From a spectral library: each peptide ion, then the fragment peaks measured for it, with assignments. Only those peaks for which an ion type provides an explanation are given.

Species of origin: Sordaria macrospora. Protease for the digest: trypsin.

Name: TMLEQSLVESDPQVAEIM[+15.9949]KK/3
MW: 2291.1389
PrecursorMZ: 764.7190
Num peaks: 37
173.128 5 int SL-CO
201.087 5 int AE
201.123 12 int SL
205.101 52 a2
215.138 7 int LE-CO
216.097 6 int QS
226.118 15 int PQ
228.134 10 int QV
229.117 9 int VE
233.095 54 b2
240.098 7 int EQ-H2O
243.134 12 int LE
258.109 4 int EQ
300.191 4 int SLV
325.186 4 int PQV
329.181 4 int QSL
346.178 10 b3
371.195 9 int LEQ
422.245 4 y3
431.175 3 int VESD
440.213 11 int DPQV
458.225 3 int LEQS
475.223 8 b4
535.330 10 y4
664.375 12 y5
671.405 8 y6-CH4SO
735.407 35 y6
770.478 3 y7-CH4SO
834.471 15 y7
845.425 4 y15 2+
885.452 4 b8-NH3
962.525 3 y8
995.589 31 y9-CH4SO
1059.586 100 y9
1174.593 14 y10
1261.665 11 y11
1390.684 26 y12
Confidence: confident, 99%

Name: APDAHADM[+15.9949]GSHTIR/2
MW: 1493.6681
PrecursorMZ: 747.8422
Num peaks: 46
110.070 26 immonium H
141.102 14 a2
169.096 4 b2
175.119 23 y1
181.108 5 int AH-CO
209.103 24 int AH
213.087 6 int PD
280.138 4 int AHA
284.124 42 b3
288.202 6 y2
324.133 7 int DAH
327.166 6 a4
355.160 19 b4
389.252 7 y3
395.168 6 int DAHA
421.182 6 int PDAH
464.226 29 a5
474.209 4 b5-H2O
492.219 46 b5
526.310 12 y4
535.262 12 a6
538.763 18 y10-CH4SO 2+
563.257 24 b6
570.762 17 y10 2+
574.281 15 y11-CH4SO 2+
606.280 24 y11 2+
613.336 4 y5
631.801 5 y12-CH4SO 2+
650.286 5 a7
663.794 6 y12 2+
670.359 19 y6
678.283 23 b7
680.321 18 y13-CH4SO 2+
712.322 20 y13 2+
715.843 100 precursor-CH4SO 2+
738.833 7 precursor-H2O 2+
753.401 38 y7-CH4SO
817.400 24 y7
868.429 69 y8-CH4SO
932.425 40 y8
939.464 83 y9-CH4SO
1003.463 56 y9
1076.524 35 y10-CH4SO
1140.529 29 y10
1147.563 6 y11-CH4SO
1326.584 8 y12
Confidence: confident, 99%

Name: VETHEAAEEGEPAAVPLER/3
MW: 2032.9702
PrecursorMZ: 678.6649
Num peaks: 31
169.097 11 int PA
175.119 6 y1
187.071 6 int EG
211.144 1 int PL
227.103 1 int EP
229.117 1 b2
239.113 1 int TH
240.134 14 int PAA
257.652 1 y4 2+
259.092 1 int EE
339.201 7 int PAAV
368.155 2 int ETH
417.243 1 y3
467.226 2 b4
497.271 4 y4-NH3
514.298 58 y4
596.266 10 b5
613.365 15 y5
667.299 13 b6
684.404 35 y6
738.343 15 b7
755.439 25 y7
852.494 100 y8
867.380 18 b8
996.421 12 b9
1035.437 2 b10-H2O
1038.544 2 y10
1053.447 17 b10
1154.500 3 a11
1164.467 3 b11-H2O
1182.500 15 b11
Confidence: confident, 99%

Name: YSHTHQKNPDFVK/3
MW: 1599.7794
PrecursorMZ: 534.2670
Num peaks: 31
120.081 12 immonium F
129.102 54 y1-H2O
130.086 37 y1-NH3
136.076 100 immonium Y
147.112 48 y1
212.102 3 int NP
213.087 21 int PD
223.108 29 a2
225.098 17 int SH
246.182 16 y2
251.102 11 b2
257.161 3 int QK
266.125 4 int HQ
360.154 23 int PDF
367.171 4 int THQ
370.150 3 b3-H2O
388.160 6 b3
393.248 25 y3
463.206 2 int SHTH
474.198 8 int NPDF
489.207 4 b4
508.276 7 y4
598.270 11 a5
605.330 60 y5
608.256 7 b5-H2O
626.268 5 b5
675.843 5 y11 2+
719.370 43 y6
754.323 7 b6
847.459 15 y7
958.486 10 y8-NH3
Confidence: confident, 99%